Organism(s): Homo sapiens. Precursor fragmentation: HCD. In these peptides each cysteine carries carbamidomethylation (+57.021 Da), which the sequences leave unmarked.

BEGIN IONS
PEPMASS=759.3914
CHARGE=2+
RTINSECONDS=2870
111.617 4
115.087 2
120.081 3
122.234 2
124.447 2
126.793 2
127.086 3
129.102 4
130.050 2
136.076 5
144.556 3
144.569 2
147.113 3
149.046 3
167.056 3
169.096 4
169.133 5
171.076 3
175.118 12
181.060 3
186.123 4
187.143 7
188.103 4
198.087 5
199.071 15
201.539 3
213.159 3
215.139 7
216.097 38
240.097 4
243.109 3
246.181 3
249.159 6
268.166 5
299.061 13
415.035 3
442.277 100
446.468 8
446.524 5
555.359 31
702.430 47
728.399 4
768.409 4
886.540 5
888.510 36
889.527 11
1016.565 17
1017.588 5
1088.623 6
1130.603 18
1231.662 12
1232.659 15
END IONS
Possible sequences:
#1 NTATNQWFIPAVR, low, 50%
#2 NTATNQWFLPAVR, low, 50%
Peak assignments (top candidate): 175.118 y1; 442.277 y4; 555.359 y5; 702.430 y6; 888.510 y7; 1016.565 y8; 1130.603 y9; 1231.662 y10; 216.097 b2; 198.087 b2-H2O; 199.071 b2-NH3; 188.103 a2; 169.096 internal PA; 243.109 internal NQ; 268.166 internal PAV; 120.081 immonium F; 1232.659 y10 iso1